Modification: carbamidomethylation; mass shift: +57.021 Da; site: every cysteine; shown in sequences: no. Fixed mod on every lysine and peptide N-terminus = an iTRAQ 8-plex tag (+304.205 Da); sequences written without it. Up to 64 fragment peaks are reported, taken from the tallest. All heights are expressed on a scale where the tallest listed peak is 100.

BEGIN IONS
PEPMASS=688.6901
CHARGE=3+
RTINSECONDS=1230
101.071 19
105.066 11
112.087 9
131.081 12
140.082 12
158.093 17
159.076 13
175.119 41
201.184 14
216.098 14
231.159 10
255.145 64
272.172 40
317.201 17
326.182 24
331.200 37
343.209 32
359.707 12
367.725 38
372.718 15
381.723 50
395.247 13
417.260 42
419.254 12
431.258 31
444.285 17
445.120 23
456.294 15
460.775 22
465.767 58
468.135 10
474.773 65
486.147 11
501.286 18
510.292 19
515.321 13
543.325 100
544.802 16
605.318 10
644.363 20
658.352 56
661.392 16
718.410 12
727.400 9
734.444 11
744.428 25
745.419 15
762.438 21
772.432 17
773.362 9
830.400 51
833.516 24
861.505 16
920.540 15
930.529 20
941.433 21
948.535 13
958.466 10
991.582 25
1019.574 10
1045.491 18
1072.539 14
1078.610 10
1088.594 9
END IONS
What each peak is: 101.071 Q immonium, 112.087 R-17 immonium, 131.081 internal SA-28, 158.093 y1-17, 159.076 internal SA, 175.119 y1, 216.098 internal SQ, 231.159 b1^2, 255.145 y2-17, 272.172 y2, 326.182 y3-17, 331.200 b3^2, 343.209 y3, 372.718 b4-18^2, 381.723 b4^2, 431.258 b5^2, 456.294 y4, 465.767 b6-18^2, 474.773 b6^2, 501.286 b7-18^2, 510.292 b7^2, 515.321 b2-17, 543.325 y5, 544.802 b8-18^2, 644.363 b3-17, 658.352 y6, 661.392 b3, 734.444 a4, 744.428 b4-18, 745.419 b4-17, 762.438 b4, 830.400 y8, 833.516 a5, 861.505 b5, 920.540 a6, 930.529 b6-18, 941.433 y9-17, 948.535 b6, 958.466 y9, 991.582 a7, 1019.574 b7, 1045.491 y10, 1088.594 b8-18
Top hit: RAETVSASQGDDSIAPR 0.99
Elemental formula: C77[13C]7H142N27[15N]O32 | Matched intensity: 77% | Backbone bonds with an ion: 14 of 16 | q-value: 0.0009 | Precursor neutral mass: 2063.048 Da | Order taken from the database: A2-E3, G10-D11

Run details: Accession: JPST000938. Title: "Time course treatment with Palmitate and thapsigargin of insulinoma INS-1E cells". The sample derives from Rattus rattus. Sample conditions: material: INS-1E insulinoma cells; strain: INS-1E. The proteins were cleaved with trypsin. Measured on LTQ Orbitrap Velos (HCD).